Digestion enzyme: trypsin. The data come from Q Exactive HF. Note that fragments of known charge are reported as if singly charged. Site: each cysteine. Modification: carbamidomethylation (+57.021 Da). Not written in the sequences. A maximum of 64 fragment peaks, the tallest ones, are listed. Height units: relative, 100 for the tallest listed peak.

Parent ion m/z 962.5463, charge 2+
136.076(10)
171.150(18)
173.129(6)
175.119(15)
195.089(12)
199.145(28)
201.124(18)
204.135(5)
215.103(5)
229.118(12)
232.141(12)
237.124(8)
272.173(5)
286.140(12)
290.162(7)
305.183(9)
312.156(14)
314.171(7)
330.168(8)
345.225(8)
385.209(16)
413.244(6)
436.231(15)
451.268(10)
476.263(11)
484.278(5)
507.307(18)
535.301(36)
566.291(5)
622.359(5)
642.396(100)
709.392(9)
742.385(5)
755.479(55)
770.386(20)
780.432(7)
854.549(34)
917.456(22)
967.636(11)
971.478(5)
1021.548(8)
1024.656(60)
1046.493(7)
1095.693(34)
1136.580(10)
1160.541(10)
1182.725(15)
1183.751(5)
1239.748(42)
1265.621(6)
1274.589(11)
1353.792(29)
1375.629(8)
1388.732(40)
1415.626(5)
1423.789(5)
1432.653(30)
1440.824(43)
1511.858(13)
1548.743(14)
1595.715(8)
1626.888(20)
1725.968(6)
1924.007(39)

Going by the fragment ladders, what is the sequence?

For precursor m/z 962.5463 and charge 2+: neutral mass 1923.078 Da.

y ions: C-terminus first, starting mass water plus a proton (19.018):
y1 175.119: +156.101 = R
y2 232.141: +57.022 = G
y3 345.225: +113.084 = L/I
y(n) 642.396: +297.171 = an unassigned stretch
y(n) 755.479: +113.083 = L/I
y(n) 854.549: +99.070 = V
y(n) 967.636: +113.087 = L/I
y(n) 1024.656: +57.020 = G
y(n) 1095.693: +71.037 = A
y(n) 1182.725: +87.032 = S
y(n) 1239.748: +57.023 = G
y(n) 1353.792: +114.044 = N
y(n) 1440.824: +87.032 = S
y(n) 1511.858: +71.034 = A
y(n) 1626.888: +115.030 = D
y(n) 1725.968: +99.080 = V
Delta (MH+ - last y): 198.12 = possibly P + T, or V + V

b series, read from the N-terminus, starting from a proton (1.007):
b2 199.145: +198.138 = perhaps V + V
b4 413.244: +214.099 = possibly D + V
b5 484.278: +71.034 = A

The steps fix <198.138>VDASNGSAGLVL<297.171>LGR, where a mass stands for residues that they leave open. Read L as L or I.

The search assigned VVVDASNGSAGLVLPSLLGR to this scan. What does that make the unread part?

198.138 = VV (calculated 198.137)
297.171 = PSL (calculated 297.169)
Whole peptide: calculated 1923.079 Da, measured 1923.078.

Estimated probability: 0.99
Assigned peaks: y1 at 175.119, y2 at 232.141, y3 at 345.225, y6 at 642.396, y7 at 755.479, y8 at 854.549, y9 at 967.636, y10 at 1024.656, y11 at 1095.693, y12 at 1182.725, y13 at 1239.748, y14 at 1353.792, y15 at 1440.824, y16 at 1511.858, y17 at 1626.888, y18 at 1725.968, b2 at 199.145, b4 at 413.244, b5 at 484.278, y15-NH3 at 1423.789, a2 at 171.150, SL-CO internal at 173.129, SL internal at 201.124, VD internal at 215.103, VDA internal at 286.140, VVD internal at 314.171, VVDA internal at 385.209